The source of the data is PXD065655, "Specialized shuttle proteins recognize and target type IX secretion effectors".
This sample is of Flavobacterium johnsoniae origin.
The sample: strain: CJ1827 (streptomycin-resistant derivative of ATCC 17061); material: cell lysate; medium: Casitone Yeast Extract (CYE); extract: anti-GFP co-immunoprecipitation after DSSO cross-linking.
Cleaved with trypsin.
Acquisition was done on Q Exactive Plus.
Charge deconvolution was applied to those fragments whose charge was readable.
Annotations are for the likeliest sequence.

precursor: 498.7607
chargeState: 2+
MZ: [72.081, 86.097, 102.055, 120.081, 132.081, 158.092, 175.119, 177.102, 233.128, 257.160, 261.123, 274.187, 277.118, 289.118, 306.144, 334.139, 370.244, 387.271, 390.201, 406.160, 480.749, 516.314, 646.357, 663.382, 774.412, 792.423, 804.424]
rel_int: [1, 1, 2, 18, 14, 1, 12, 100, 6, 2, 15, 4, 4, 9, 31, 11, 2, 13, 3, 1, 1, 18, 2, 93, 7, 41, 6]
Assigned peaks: 175.119 (y1 +R), 274.187 (y2 +V), 387.271 (y3 +L), 516.314 (y4 +E), 663.382 (y5 +F), 792.423 (y6 +E), 334.139 (b2 +(cam)-FE), 158.092 (y1-NH3), 257.160 (y2-NH3), 370.244 (y3-NH3), 646.357 (y5-NH3), 774.412 (y6-H2O), 177.102 (a1), 306.144 (a2), 277.118 (EF internal), 390.201 (FEL internal), 406.160 (EFE internal), 72.081 (Imm-V), 86.097 (Imm-L/I), 102.055 (Imm-E), 120.081 (Imm-F)
Ranking:
- (cam)-FEFELVR: 85%
Precursor error: -0.8 ppm; Intensity explained: 88%; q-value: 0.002